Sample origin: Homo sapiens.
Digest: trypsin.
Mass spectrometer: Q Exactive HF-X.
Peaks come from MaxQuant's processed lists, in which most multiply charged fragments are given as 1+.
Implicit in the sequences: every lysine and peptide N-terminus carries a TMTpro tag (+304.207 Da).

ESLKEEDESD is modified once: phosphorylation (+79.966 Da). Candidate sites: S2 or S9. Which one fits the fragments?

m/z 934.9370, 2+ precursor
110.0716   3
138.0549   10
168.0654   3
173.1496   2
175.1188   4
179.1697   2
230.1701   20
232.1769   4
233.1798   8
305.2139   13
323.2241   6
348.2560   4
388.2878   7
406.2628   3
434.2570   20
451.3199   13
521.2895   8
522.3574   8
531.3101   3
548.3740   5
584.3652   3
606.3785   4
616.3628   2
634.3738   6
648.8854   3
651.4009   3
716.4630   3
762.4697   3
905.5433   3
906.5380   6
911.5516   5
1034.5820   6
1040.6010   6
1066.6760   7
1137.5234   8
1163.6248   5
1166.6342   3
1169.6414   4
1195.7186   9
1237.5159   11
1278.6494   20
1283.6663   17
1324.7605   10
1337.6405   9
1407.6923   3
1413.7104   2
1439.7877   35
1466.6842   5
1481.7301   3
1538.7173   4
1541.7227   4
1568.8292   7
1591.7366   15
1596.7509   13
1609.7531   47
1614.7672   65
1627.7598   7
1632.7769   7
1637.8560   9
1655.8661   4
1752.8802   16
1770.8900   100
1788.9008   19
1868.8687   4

With the modification on S9 there is a fit to b5 at 1195.7186, b6 at 1324.7605 and b7 at 1439.7877; with it on S2 there is not. S9 is the site: ESLKEEDES(ph)D.

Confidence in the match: 0.99
Fragment assignments: b7 = 1439.7877, b1 = 434.2570, intact tag = 305.2139, b6 = 1324.7605, b5 = 1195.7186, y9-H3PO4 = 1337.6405, b9-H3PO4 = 1637.8560, b2 = 521.2895, y7-H3PO4 = 1137.5234, b4 = 1066.6760, b8 = 1568.8292, b3 = 634.3738, prec = 1868.8687, a3 = 606.3785, a1 = 406.2628, internal SLKE = 762.4697, b3-H2O = 616.3628